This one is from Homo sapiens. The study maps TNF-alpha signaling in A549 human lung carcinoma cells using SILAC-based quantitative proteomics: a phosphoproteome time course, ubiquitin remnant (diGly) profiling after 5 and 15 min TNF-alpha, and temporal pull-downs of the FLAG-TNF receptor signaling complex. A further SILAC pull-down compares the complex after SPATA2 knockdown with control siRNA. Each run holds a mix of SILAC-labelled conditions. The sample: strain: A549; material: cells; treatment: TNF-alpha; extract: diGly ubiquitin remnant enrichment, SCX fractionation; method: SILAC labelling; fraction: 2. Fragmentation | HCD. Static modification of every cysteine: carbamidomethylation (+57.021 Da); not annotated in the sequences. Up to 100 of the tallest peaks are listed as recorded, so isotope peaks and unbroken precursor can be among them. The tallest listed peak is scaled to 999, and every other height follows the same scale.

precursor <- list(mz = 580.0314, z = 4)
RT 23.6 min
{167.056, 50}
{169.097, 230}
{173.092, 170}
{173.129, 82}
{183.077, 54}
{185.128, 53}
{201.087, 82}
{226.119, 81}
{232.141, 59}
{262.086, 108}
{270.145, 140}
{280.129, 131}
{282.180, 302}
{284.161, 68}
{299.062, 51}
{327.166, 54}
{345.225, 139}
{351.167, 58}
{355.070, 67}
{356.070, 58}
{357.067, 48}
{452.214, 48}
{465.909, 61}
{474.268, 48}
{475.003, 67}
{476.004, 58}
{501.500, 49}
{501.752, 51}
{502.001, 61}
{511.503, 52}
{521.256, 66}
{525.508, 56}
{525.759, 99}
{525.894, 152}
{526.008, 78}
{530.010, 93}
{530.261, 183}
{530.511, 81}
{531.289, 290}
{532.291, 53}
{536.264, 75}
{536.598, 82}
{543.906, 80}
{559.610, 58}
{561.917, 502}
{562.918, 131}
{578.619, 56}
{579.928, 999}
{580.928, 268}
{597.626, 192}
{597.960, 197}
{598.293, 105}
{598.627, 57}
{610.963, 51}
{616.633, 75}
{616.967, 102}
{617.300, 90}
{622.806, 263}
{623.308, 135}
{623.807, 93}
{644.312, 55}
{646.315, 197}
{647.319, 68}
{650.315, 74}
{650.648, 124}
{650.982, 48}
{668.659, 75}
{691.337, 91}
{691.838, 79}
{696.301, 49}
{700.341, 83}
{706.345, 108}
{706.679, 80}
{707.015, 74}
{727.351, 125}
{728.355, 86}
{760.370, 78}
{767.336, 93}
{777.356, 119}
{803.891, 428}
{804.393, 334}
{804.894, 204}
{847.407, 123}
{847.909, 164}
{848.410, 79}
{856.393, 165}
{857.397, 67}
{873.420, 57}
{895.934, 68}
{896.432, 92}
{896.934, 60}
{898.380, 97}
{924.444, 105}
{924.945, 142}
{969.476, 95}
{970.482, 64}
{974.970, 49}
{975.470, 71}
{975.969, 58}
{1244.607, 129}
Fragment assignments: 345.225 -> y3 | 1244.607 -> y11 | 622.806 -> y11²⁺ | 691.337 -> y12²⁺ | 803.891 -> y14²⁺ | 536.264 -> y14³⁺ | 847.407 -> y15²⁺ | 895.934 -> y16²⁺ | 597.626 -> y16³⁺ | 924.444 -> y17²⁺ | 616.633 -> y17³⁺ | 974.970 -> y18²⁺ | 650.315 -> y18³⁺ | 706.345 -> y20³⁺ | 530.010 -> y20⁴⁺ | 201.087 -> b2 | 183.077 -> b2-H2O | 280.129 -> b3-H2O | 351.167 -> b4-H2O | 452.214 -> b5-H2O | 173.092 -> a2 | 270.145 -> a3 | 530.261 -> y20⁴⁺ iso1 | 530.511 -> y20⁴⁺ iso2 | 536.598 -> y14³⁺ iso1 | 597.960 -> y16³⁺ iso1 | 598.293 -> y16³⁺ iso2 | 598.627 -> y16³⁺ iso3 | 616.967 -> y17³⁺ iso1 | 617.300 -> y17³⁺ iso2 | 623.308 -> y11²⁺ iso1 | 623.807 -> y11²⁺ iso2 | 650.648 -> y18³⁺ iso1 | 650.982 -> y18³⁺ iso2 | 691.838 -> y12²⁺ iso1 | 706.679 -> y20³⁺ iso1 | 707.015 -> y20³⁺ iso2 | 804.393 -> y14²⁺ iso1 | 804.894 -> y14²⁺ iso2 | 847.909 -> y15²⁺ iso1 | 848.410 -> y15²⁺ iso2 | 896.432 -> y16²⁺ iso1 | 896.934 -> y16²⁺ iso2 | 924.945 -> y17²⁺ iso1 | 975.470 -> y18²⁺ iso1 | 975.969 -> y18²⁺ iso2
Sequence: EAPATGPSPQHPQ[Deamidated]KMDGELGRL
Certainty: probable
Formula: C98H157N29O34S
Calculated monoisotopic mass: 2316.1168 Da
Error: -8.8 ppm
Matched intensity: 46%
Bond coverage: 9 of 21
Protein match: Sharpin (SHARPIN, Q9H0F6)
Residues: 305-326
Protein's organism: Homo sapiens